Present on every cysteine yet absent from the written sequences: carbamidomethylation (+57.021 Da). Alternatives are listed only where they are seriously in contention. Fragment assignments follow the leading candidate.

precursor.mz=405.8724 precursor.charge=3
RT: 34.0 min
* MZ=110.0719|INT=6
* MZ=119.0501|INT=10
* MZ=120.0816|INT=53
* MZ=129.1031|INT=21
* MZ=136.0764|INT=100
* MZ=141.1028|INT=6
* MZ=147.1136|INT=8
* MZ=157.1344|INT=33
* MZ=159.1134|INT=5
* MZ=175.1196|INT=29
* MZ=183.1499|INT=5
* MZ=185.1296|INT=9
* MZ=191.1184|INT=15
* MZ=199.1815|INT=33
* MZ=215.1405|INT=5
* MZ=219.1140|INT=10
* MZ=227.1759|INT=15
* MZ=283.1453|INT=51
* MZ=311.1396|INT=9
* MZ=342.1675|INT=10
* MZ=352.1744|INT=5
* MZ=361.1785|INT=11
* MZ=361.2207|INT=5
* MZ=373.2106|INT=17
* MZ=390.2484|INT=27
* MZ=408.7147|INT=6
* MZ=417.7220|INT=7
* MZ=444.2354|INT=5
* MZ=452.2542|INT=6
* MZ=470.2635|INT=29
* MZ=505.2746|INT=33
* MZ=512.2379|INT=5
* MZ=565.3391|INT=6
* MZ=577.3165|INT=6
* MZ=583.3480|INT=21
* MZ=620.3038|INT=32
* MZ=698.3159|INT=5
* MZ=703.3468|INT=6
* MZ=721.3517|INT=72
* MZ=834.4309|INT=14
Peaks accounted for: 175.12 y1, 390.25 y3, 505.27 y4, 620.30 y5, 721.35 y6, 361.18 y6++, 834.43 y7, 417.72 y7++, 311.14 b2, 703.35 y6-H2O, 352.17 y6-H2O++, 408.71 y7-H2O++, 444.24 y8-H2O++, 512.24 b9-H2O++, 283.15 a2, 157.13 int. AL-CO, 185.13 int. AL, 191.12 int. FA-CO, 215.14 int. LT, 219.11 int. FA, 120.08 imm(F), 136.08 imm(Y)
Peptide: YFALTDDSKR, probability 99%
Mods: none
Molecular formula: C54H82N14O18
Precursor mass error: +1.8 ppm
Bond coverage: 7 of 9
Species: Homo sapiens
Measured neutral mass: 1214.595 Da

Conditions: Species sampled: Homo sapiens. Fragmentation mode: HCD.